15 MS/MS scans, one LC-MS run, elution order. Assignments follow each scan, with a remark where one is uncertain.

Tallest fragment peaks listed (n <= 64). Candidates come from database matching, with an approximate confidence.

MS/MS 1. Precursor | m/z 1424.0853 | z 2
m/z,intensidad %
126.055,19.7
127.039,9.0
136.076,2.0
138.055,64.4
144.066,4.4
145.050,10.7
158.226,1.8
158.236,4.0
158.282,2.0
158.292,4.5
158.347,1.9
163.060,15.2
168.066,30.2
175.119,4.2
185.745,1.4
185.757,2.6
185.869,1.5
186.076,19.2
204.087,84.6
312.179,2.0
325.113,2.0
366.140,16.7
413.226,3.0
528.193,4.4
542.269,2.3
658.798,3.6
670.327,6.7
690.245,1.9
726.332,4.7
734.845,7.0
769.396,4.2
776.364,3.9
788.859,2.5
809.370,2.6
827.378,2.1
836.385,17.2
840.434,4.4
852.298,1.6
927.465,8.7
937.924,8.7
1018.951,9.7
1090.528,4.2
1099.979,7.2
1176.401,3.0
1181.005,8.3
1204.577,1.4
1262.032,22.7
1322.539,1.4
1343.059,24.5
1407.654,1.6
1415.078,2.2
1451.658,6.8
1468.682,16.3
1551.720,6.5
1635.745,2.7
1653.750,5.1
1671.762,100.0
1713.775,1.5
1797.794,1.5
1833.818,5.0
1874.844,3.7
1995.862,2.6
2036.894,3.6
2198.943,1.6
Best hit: YTN[Glycan:HexNAc2Hex6]YSAVQETHR - good
What each peak is:
| m/z | ion |
|---|---|
| 136.08 | immonium Y |
| 138.06 | HexNAc fragment |
| 144.07 | HexNAc fragment |
| 168.07 | HexNAc-2H2O |
| 175.12 | y1 |
| 186.08 | HexNAc-H2O |
| 204.09 | HexNAc |
| 312.18 | y2 |
| 366.14 | HexHexNAc |
| 413.23 | y3 |
| 528.19 | Hex2HexNAc |
| 542.27 | y4 |
| 670.33 | y5 |
| 734.85 | Y0^2 |
| 769.40 | y6 |
| 836.39 | Y1^2 |
| 840.43 | y7 |
| 927.47 | y8 |
| 937.92 | Y2^2 |
| 1018.95 | Y3^2 |
| 1090.53 | y9 |
| 1099.98 | Y4^2 |
| 1181.01 | Y5^2 |
| 1204.58 | y10 |
| 1468.68 | Y0 |
| 1671.76 | Y1 |
| 1874.84 | Y2 |
| 2036.89 | Y3 |
| 2198.94 | Y4 |

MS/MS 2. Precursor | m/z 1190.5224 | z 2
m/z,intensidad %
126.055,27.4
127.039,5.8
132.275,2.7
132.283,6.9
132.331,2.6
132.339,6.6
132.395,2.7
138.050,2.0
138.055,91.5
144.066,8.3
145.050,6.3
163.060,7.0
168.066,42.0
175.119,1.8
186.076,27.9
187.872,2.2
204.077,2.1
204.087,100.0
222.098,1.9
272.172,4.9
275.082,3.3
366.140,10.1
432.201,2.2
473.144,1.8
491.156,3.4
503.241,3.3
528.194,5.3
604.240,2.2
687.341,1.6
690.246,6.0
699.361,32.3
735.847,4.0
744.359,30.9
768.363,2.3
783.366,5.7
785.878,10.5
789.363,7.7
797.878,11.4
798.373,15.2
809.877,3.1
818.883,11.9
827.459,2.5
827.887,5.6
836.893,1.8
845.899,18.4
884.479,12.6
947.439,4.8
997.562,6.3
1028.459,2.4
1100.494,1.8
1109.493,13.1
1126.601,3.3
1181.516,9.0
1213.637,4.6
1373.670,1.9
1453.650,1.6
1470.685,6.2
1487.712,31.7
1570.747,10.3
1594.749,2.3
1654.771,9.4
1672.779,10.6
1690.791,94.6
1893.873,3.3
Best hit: N[Glycan:HexNAc2Hex3]C[Carbamidomethyl]SEIGKPVAC[Carbamidomethyl]PR - good
What each peak is:
| m/z | ion |
|---|---|
| 138.06 | HexNAc fragment |
| 144.07 | HexNAc fragment |
| 168.07 | HexNAc-2H2O |
| 175.12 | y1 |
| 186.08 | HexNAc-H2O |
| 204.09 | HexNAc |
| 272.17 | y2 |
| 275.08 | b2 |
| 366.14 | HexHexNAc |
| 432.20 | y3 |
| 473.14 | b4-H2O |
| 491.16 | b4 |
| 503.24 | y4 |
| 528.19 | Hex2HexNAc |
| 604.24 | b5 |
| 687.34 | y12^2 |
| 699.36 | y6 |
| 744.36 | Y0^2 |
| 789.36 | b7 |
| 827.46 | y7 |
| 845.90 | Y1^2 |
| 884.48 | y8 |
| 947.44 | Y2^2 |
| 997.56 | y9 |
| 1028.46 | Y3^2 |
| 1109.49 | Y4^2 |
| 1126.60 | y10 |
| 1213.64 | y11 |
| 1373.67 | y12 |
| 1487.71 | Y0 |
| 1690.79 | Y1 |
| 1893.87 | Y2 |

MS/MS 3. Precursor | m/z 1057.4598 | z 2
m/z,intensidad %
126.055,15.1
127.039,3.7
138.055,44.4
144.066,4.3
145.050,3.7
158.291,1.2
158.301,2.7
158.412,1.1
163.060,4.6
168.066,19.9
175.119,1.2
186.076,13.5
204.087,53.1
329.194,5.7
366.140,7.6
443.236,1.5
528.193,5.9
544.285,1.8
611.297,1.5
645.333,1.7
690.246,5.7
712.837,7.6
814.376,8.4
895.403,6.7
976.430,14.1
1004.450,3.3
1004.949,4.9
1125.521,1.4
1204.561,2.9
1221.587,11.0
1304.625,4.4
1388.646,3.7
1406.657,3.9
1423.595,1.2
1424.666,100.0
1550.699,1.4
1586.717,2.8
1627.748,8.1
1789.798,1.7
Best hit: LGEYN[Glycan:HexNAc2Hex3]TTNPGR - good
What each peak is:
| m/z | ion |
|---|---|
| 138.06 | HexNAc fragment |
| 144.07 | HexNAc fragment |
| 168.07 | HexNAc-2H2O |
| 175.12 | y1 |
| 186.08 | HexNAc-H2O |
| 204.09 | HexNAc |
| 329.19 | y3 |
| 366.14 | HexHexNAc |
| 443.24 | y4 |
| 528.19 | Hex2HexNAc |
| 544.29 | y5 |
| 611.30 | Y0^2 |
| 645.33 | y6 |
| 712.84 | Y1^2 |
| 814.38 | Y2^2 |
| 895.40 | Y3^2 |
| 976.43 | Y4^2 |
| 1221.59 | Y0 |
| 1424.67 | Y1 |
| 1627.75 | Y2 |
| 1789.80 | Y3 |

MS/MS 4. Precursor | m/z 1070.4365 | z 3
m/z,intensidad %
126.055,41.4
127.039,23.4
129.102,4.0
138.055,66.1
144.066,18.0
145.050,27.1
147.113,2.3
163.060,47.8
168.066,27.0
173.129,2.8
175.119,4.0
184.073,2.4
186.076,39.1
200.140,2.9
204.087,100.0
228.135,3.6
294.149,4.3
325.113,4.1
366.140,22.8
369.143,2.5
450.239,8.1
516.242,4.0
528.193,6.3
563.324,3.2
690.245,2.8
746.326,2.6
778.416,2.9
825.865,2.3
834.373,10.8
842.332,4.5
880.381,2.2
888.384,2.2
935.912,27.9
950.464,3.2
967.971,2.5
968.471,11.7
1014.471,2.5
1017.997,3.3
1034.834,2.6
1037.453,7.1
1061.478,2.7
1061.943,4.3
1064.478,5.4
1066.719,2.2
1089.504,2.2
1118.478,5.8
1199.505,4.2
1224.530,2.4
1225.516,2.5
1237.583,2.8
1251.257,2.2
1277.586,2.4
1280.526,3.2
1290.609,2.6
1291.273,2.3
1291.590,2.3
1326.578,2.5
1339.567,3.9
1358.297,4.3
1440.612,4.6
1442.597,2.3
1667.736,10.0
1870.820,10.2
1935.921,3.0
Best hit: NLTDC[Carbamidomethyl]NGDSQIGVM[Oxidation]K, glycosylated (about 1541 Da of glycan, composition uncertain), taking the precursor as the M+1 isotope peak - good
What each peak is:
| m/z | ion |
|---|---|
| 129.10 | y1-H2O |
| 138.06 | HexNAc fragment |
| 144.07 | HexNAc fragment |
| 147.11 | y1 |
| 168.07 | HexNAc-2H2O |
| 186.08 | HexNAc-H2O |
| 200.14 | a2 |
| 204.09 | HexNAc |
| 228.14 | b2 |
| 294.15 | y2 |
| 366.14 | HexHexNAc |
| 450.24 | y4 |
| 528.19 | Hex2HexNAc |
| 563.32 | y5 |
| 778.42 | y7 |
| 834.37 | Y0^2 |
| 935.91 | Y1^2 |
| 950.46 | y9 |
| 1037.45 | Y2^2 |
| 1118.48 | Y3^2 |
| 1199.51 | Y4^2 |
| 1224.53 | y11 |
| 1280.53 | Y5^2 |
| 1339.57 | y12 |
| 1440.61 | y13 |
| 1667.74 | Y0 |
| 1870.82 | Y1 |

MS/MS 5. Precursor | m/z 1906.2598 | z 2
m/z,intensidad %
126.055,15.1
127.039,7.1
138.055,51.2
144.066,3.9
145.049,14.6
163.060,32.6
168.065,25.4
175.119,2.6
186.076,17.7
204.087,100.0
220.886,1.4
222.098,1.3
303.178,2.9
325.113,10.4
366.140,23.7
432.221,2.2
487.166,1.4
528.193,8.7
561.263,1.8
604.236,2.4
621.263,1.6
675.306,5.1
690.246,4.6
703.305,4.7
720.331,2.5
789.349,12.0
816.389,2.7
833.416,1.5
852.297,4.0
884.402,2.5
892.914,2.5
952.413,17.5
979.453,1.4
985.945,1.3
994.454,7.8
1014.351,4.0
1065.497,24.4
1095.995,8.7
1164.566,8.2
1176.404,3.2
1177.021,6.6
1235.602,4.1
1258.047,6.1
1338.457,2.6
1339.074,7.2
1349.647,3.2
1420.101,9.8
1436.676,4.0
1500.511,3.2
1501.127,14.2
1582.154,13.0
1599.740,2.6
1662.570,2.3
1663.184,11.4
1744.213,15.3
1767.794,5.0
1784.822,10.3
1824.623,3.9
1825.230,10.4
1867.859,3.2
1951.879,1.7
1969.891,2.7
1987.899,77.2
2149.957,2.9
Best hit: AN[Glycan:HexNAc2Hex10]YSNAVLYNNEEQR - good
What each peak is:
| m/z | ion |
|---|---|
| 138.06 | HexNAc fragment |
| 144.07 | HexNAc fragment |
| 168.07 | HexNAc-2H2O |
| 175.12 | y1 |
| 186.08 | HexNAc-H2O |
| 204.09 | HexNAc |
| 303.18 | y2 |
| 366.14 | HexHexNAc |
| 432.22 | y3 |
| 528.19 | Hex2HexNAc |
| 561.26 | y4 |
| 604.24 | b6-NH3 |
| 621.26 | b6 |
| 675.31 | y5 |
| 703.31 | b7-NH3 |
| 720.33 | b7 |
| 789.35 | y6 |
| 816.39 | b8-NH3 |
| 833.42 | b8 |
| 892.91 | Y0^2 |
| 952.41 | y7 |
| 979.45 | b9-NH3 |
| 994.45 | Y1^2 |
| 1065.50 | y8 |
| 1096.00 | Y2^2 |
| 1164.57 | y9 |
| 1177.02 | Y3^2 |
| 1235.60 | y10 |
| 1258.05 | Y4^2 |
| 1339.07 | Y5^2 |
| 1349.65 | y11 |
| 1436.68 | y12 |
| 1599.74 | y13 |
| 1784.82 | Y0 |
| 1987.90 | Y1 |

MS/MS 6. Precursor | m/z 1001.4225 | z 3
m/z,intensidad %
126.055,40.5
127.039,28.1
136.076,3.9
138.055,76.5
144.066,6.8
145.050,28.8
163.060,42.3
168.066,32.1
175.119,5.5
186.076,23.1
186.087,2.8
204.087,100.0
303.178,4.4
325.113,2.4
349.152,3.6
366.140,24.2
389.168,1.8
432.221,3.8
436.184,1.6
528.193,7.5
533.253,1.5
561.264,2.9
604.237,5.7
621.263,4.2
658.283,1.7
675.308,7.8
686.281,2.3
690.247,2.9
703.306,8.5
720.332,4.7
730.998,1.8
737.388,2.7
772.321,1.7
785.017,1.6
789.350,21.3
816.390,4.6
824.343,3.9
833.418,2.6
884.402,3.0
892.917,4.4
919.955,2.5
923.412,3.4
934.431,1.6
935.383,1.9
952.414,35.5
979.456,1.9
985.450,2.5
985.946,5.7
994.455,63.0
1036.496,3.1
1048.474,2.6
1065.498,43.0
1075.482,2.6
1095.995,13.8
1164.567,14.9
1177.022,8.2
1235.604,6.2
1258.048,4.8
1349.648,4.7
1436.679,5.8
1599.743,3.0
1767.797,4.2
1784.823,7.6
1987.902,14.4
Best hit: AN[Glycan:HexNAc2Hex5]YSNAVLYNNEEQR picked at isotope +1 - good
What each peak is:
| m/z | ion |
|---|---|
| 136.08 | immonium Y |
| 138.06 | HexNAc fragment |
| 144.07 | HexNAc fragment |
| 168.07 | HexNAc-2H2O |
| 175.12 | y1 |
| 186.08 | HexNAc-H2O |
| 186.09 | b2 |
| 204.09 | HexNAc |
| 303.18 | y2 |
| 349.15 | b3 |
| 366.14 | HexHexNAc |
| 432.22 | y3 |
| 436.18 | b4 |
| 528.19 | Hex2HexNAc |
| 533.25 | y8^2 |
| 561.26 | y4 |
| 604.24 | b6-NH3 |
| 621.26 | b6 |
| 658.28 | y5-NH3 |
| 675.31 | y5 |
| 703.31 | b7-NH3 |
| 720.33 | b7 |
| 731.00 | Y2^3 |
| 772.32 | y6-NH3 |
| 785.02 | Y3^3 |
| 789.35 | y6 |
| 816.39 | b8-NH3 |
| 833.42 | b8 |
| 892.92 | Y0^2 |
| 935.38 | y7-NH3 |
| 952.41 | y7 |
| 979.46 | b9-NH3 |
| 994.46 | Y1^2 |
| 1048.47 | y8-NH3 |
| 1065.50 | y8 |
| 1096.00 | Y2^2 |
| 1164.57 | y9 |
| 1177.02 | Y3^2 |
| 1235.60 | y10 |
| 1258.05 | Y4^2 |
| 1349.65 | y11 |
| 1436.68 | y12 |
| 1599.74 | y13 |
| 1784.82 | Y0 |
| 1987.90 | Y1 |

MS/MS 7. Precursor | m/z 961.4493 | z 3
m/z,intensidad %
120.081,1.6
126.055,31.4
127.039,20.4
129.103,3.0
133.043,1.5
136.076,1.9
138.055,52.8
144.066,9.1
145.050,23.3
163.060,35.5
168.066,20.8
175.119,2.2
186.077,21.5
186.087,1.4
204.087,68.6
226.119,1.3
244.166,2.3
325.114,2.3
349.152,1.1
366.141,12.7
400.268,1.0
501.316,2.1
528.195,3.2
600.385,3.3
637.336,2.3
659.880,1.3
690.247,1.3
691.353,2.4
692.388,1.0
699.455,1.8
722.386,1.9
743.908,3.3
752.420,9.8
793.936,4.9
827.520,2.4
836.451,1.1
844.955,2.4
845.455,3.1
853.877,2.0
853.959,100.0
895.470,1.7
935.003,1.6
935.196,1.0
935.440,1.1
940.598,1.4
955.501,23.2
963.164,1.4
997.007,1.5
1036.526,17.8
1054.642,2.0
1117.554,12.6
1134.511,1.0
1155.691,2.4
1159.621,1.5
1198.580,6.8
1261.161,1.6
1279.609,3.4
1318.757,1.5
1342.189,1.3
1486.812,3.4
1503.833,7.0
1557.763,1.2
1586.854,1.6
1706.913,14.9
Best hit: ANYTNLQVVTRPK with an N-glycan of about 1379 Da, composition not settled - good
What each peak is:
| m/z | ion |
|---|---|
| 129.10 | y1-H2O |
| 136.08 | immonium Y |
| 138.06 | HexNAc fragment |
| 144.07 | HexNAc fragment |
| 168.07 | HexNAc-2H2O |
| 186.08 | HexNAc-H2O |
| 186.09 | b2 |
| 204.09 | HexNAc |
| 244.17 | y2 |
| 349.15 | b3 |
| 366.14 | HexHexNAc |
| 400.27 | y3 |
| 501.32 | y4 |
| 528.20 | Hex2HexNAc |
| 600.39 | y5 |
| 637.34 | Y2^3 |
| 659.88 | y11^2 |
| 691.35 | Y3^3 |
| 699.46 | y6 |
| 752.42 | Y0^2 |
| 827.52 | y7 |
| 853.96 | Y1^2 |
| 940.60 | y8 |
| 955.50 | Y2^2 |
| 1036.53 | Y3^2 |
| 1054.64 | y9 |
| 1117.55 | Y4^2 |
| 1155.69 | y10 |
| 1198.58 | Y5^2 |
| 1318.76 | y11 |
| 1503.83 | Y0 |
| 1706.91 | Y1 |

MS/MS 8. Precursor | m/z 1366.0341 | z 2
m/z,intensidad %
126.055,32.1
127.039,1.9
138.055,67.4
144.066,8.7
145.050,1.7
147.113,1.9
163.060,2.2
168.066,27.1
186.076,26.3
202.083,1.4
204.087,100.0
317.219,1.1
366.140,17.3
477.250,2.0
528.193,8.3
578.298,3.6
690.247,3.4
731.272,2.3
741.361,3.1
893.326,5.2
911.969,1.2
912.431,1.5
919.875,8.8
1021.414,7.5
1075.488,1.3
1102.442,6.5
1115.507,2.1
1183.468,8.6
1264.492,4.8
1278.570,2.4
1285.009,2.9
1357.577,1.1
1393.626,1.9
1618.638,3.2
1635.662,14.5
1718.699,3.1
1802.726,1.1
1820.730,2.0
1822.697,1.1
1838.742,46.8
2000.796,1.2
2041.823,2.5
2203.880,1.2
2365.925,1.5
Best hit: SNEDDYGN[Glycan:HexNAc3Hex3]YTC[Carbamidomethyl]GLK - good
What each peak is:
| m/z | ion |
|---|---|
| 138.06 | HexNAc fragment |
| 144.07 | HexNAc fragment |
| 147.11 | y1 |
| 168.07 | HexNAc-2H2O |
| 186.08 | HexNAc-H2O |
| 202.08 | b2 |
| 204.09 | HexNAc |
| 317.22 | y3 |
| 366.14 | HexHexNAc |
| 477.25 | y4 |
| 528.19 | Hex2HexNAc |
| 578.30 | y5 |
| 741.36 | y6 |
| 912.43 | y8 |
| 919.88 | Y1^2 |
| 1021.41 | Y2^2 |
| 1075.49 | y9 |
| 1102.44 | Y3^2 |
| 1183.47 | Y4^2 |
| 1264.49 | Y5^2 |
| 1635.66 | Y0 |
| 1838.74 | Y1 |
| 2041.82 | Y2 |
| 2203.88 | Y3 |
| 2365.93 | Y4 |

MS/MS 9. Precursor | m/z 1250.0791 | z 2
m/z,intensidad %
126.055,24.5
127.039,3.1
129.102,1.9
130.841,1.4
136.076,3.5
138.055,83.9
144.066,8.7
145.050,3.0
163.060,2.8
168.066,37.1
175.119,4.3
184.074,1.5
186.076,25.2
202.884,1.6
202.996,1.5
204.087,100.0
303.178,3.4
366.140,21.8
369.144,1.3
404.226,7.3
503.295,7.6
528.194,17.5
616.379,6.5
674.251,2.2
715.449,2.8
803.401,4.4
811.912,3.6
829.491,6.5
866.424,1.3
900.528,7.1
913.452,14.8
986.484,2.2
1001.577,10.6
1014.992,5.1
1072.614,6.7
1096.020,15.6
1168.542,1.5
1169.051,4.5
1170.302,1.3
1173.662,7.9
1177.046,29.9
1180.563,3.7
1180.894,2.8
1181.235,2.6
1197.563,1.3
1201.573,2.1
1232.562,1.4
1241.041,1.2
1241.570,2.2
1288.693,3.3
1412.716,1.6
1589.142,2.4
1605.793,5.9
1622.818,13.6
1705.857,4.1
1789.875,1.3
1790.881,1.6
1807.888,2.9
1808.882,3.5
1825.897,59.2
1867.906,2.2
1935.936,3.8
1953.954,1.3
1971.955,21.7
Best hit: YGN[Glycan:HexNAc2Hex2Fuc1]DTATANVIVTGAR - good
What each peak is:
| m/z | ion |
|---|---|
| 136.08 | immonium Y |
| 138.06 | HexNAc fragment |
| 144.07 | HexNAc fragment |
| 168.07 | HexNAc-2H2O |
| 175.12 | y1 |
| 186.08 | HexNAc-H2O |
| 204.09 | HexNAc |
| 303.18 | y3 |
| 366.14 | HexHexNAc |
| 404.23 | y4 |
| 503.30 | y5 |
| 528.19 | Hex2HexNAc |
| 616.38 | y6 |
| 715.45 | y7 |
| 811.91 | Y0^2 |
| 829.49 | y8 |
| 900.53 | y9 |
| 913.45 | Y1^2 |
| 986.48 | Y1+Fuc^2 |
| 1001.58 | y10 |
| 1014.99 | Y2^2 |
| 1072.61 | y11 |
| 1096.02 | Y3^2 |
| 1173.66 | y12 |
| 1177.05 | Y4^2 |
| 1288.69 | y13 |
| 1622.82 | Y0 |
| 1825.90 | Y1 |
| 1971.96 | Y1+Fuc |

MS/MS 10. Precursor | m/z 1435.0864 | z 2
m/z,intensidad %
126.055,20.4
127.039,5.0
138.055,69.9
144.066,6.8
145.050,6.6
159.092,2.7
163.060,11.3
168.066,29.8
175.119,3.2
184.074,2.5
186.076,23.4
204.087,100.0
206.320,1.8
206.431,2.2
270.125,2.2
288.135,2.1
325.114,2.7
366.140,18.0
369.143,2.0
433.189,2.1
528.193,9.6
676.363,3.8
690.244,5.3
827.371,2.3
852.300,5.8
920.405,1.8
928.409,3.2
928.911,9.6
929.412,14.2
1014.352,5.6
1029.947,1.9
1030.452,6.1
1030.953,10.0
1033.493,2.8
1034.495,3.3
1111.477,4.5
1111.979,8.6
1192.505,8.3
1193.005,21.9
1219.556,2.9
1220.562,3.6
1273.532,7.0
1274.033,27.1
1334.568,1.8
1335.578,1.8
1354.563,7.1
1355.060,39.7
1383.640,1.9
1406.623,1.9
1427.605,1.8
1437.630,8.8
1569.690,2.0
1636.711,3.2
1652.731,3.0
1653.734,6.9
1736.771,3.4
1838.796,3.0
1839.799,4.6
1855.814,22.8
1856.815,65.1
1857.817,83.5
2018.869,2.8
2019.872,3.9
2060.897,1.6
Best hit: not identified

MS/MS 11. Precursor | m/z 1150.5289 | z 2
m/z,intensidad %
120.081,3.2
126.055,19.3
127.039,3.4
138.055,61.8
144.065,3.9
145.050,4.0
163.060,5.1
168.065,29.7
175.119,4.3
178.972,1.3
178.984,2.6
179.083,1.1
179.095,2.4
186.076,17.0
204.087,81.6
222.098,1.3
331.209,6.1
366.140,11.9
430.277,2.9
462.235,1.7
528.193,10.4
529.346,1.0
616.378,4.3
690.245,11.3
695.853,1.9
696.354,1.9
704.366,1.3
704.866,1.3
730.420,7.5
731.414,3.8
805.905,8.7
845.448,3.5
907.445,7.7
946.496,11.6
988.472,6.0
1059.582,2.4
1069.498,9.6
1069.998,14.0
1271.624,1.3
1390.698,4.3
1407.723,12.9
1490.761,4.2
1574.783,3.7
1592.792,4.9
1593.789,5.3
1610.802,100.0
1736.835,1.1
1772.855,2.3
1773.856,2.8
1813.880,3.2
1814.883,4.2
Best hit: FSN[Glycan:HexNAc2Hex3]ITDNSVVGVR - good
What each peak is:
| m/z | ion |
|---|---|
| 120.08 | immonium F |
| 138.06 | HexNAc fragment |
| 144.07 | HexNAc fragment |
| 168.07 | HexNAc-2H2O |
| 175.12 | y1 |
| 186.08 | HexNAc-H2O |
| 204.09 | HexNAc |
| 331.21 | y3 |
| 366.14 | HexHexNAc |
| 430.28 | y4 |
| 462.24 | b4 |
| 528.19 | Hex2HexNAc |
| 529.35 | y5 |
| 616.38 | y6 |
| 704.37 | Y0^2 |
| 704.87 | Y0^2 iso1 |
| 730.42 | y7 |
| 805.91 | Y1^2 |
| 845.45 | y8 |
| 907.45 | Y2^2 |
| 946.50 | y9 |
| 988.47 | Y3^2 |
| 1059.58 | y10 |
| 1069.50 | Y4^2 |
| 1070.00 | Y4^2 iso1 |
| 1407.72 | Y0 |
| 1610.80 | Y1 |
| 1813.88 | Y2 |
| 1814.88 | Y2 iso1 |

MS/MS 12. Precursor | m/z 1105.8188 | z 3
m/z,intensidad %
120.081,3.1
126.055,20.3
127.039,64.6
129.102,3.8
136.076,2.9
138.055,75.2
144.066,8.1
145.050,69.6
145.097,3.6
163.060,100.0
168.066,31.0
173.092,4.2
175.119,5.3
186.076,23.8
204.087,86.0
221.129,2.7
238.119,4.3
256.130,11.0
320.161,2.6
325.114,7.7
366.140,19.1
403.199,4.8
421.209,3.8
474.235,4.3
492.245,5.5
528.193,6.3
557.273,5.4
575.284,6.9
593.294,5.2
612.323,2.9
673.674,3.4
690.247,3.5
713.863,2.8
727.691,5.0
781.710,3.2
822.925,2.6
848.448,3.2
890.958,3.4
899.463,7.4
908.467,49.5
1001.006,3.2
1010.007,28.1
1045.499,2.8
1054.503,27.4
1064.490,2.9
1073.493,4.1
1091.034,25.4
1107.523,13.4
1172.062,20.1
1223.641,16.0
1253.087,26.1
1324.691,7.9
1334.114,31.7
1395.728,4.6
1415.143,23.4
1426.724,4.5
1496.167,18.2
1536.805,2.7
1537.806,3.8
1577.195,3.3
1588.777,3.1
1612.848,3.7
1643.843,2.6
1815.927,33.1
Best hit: ATTFATPDAIVHVN[Glycan:HexNAc2Hex8]R - good
What each peak is:
| m/z | ion |
|---|---|
| 120.08 | immonium F |
| 138.06 | HexNAc fragment |
| 144.07 | HexNAc fragment |
| 145.10 | a2 |
| 168.07 | HexNAc-2H2O |
| 173.09 | b2 |
| 175.12 | y1 |
| 186.08 | HexNAc-H2O |
| 204.09 | HexNAc |
| 256.13 | b3-H2O |
| 320.16 | int(TFA) |
| 366.14 | HexHexNAc |
| 403.20 | b4-H2O |
| 421.21 | b4 |
| 474.24 | b5-H2O |
| 492.25 | b5 |
| 528.19 | Hex2HexNAc |
| 575.28 | b6-H2O |
| 593.29 | b6 |
| 673.67 | Y2^3 |
| 727.69 | Y3^3 |
| 781.71 | Y4^3 |
| 908.47 | Y1^2 |
| 1010.01 | Y2^2 |
| 1091.03 | Y3^2 |
| 1172.06 | Y4^2 |
| 1253.09 | Y5^2 |
| 1324.69 | b13 |
| 1612.85 | Y0 |
| 1815.93 | Y1 |

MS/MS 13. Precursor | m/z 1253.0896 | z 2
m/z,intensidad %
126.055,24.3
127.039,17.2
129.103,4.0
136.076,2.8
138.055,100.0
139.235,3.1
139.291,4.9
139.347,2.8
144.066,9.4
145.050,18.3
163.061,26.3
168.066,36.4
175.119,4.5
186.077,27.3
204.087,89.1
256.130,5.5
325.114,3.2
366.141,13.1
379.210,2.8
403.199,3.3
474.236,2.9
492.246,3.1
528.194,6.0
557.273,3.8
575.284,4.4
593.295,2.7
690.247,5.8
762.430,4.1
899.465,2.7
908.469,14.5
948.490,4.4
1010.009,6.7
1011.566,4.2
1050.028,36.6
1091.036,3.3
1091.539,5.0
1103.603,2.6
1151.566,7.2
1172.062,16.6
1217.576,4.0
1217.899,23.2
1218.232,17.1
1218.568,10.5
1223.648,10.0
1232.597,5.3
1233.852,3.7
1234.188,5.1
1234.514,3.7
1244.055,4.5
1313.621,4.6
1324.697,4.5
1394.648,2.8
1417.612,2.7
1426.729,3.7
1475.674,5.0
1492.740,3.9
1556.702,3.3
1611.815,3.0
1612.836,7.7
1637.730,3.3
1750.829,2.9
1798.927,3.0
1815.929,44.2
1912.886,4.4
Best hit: ATTFATPDAIVHVN[Glycan:HexNAc2Hex3]R - good
What each peak is:
| m/z | ion |
|---|---|
| 138.06 | HexNAc fragment |
| 144.07 | HexNAc fragment |
| 168.07 | HexNAc-2H2O |
| 175.12 | y1 |
| 186.08 | HexNAc-H2O |
| 204.09 | HexNAc |
| 256.13 | b3-H2O |
| 366.14 | HexHexNAc |
| 403.20 | b4-H2O |
| 474.24 | b5-H2O |
| 492.25 | b5 |
| 528.19 | Hex2HexNAc |
| 575.28 | b6-H2O |
| 593.30 | b6 |
| 908.47 | Y1^2 |
| 1010.01 | Y2^2 |
| 1091.04 | Y3^2 |
| 1091.54 | Y3^2 iso1 |
| 1103.60 | y10-H2O |
| 1172.06 | Y4^2 |
| 1324.70 | b13 |
| 1612.84 | Y0 |
| 1815.93 | Y1 |

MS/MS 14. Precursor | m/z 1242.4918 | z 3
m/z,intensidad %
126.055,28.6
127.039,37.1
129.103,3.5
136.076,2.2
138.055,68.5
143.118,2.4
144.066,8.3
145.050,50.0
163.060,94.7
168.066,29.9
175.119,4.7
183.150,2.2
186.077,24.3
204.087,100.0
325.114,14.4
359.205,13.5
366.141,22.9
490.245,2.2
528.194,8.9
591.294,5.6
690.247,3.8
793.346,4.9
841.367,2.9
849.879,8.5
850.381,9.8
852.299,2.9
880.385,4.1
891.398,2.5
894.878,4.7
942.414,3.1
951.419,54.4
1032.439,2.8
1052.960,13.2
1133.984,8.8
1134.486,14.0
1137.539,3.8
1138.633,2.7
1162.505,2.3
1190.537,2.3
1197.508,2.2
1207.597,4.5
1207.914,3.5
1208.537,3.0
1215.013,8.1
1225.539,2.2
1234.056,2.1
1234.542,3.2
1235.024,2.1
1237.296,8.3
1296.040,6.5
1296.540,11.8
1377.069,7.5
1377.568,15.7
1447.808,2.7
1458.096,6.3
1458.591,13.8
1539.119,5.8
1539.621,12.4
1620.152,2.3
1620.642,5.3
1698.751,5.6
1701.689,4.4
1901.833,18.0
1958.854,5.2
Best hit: IPTDMFNSSDTMPSR plus an N-glycan near 2027 Da; its composition is open - good
What each peak is:
| m/z | ion |
|---|---|
| 138.06 | HexNAc fragment |
| 144.07 | HexNAc fragment |
| 168.07 | HexNAc-2H2O |
| 175.12 | y1 |
| 183.15 | a2 |
| 186.08 | HexNAc-H2O |
| 204.09 | HexNAc |
| 359.21 | y3 |
| 366.14 | HexHexNAc |
| 490.25 | y4 |
| 528.19 | Hex2HexNAc |
| 591.29 | y5 |
| 793.35 | y7 |
| 849.88 | Y0^2 |
| 850.38 | Y0^2 iso1 |
| 880.39 | y8 |
| 951.42 | Y1^2 |
| 1052.96 | Y2^2 |
| 1133.98 | Y3^2 |
| 1134.49 | Y3^2 iso1 |
| 1215.01 | Y4^2 |
| 1296.04 | Y5^2 |
| 1296.54 | Y5^2 iso1 |
| 1698.75 | Y0 |
| 1901.83 | Y1 |

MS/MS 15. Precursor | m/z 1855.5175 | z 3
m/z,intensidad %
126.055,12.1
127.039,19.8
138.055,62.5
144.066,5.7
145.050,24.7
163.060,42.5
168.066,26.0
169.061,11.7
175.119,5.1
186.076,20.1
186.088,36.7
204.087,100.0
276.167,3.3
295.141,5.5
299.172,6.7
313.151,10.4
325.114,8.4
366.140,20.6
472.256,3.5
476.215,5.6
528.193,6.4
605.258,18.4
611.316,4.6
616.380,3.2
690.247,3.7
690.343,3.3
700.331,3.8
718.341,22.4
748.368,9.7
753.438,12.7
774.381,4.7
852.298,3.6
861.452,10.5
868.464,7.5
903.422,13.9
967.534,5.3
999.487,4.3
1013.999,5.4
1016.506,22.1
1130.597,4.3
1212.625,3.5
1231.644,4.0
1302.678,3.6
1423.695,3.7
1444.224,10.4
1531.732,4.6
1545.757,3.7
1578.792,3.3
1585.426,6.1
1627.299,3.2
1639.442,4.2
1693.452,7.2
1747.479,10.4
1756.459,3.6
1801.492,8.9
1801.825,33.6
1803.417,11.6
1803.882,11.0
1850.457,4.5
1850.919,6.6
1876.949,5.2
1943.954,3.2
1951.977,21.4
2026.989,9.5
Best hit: not identified

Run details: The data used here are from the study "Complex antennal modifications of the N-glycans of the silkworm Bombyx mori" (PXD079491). Sample species: Bombyx mori. Sample conditions: extract: HILIC glycopeptide enrichment, trypsin in-solution digest. Proteins were proteolysed with trypsin. MS/MS on Q Exactive HF, fragmentation by HCD.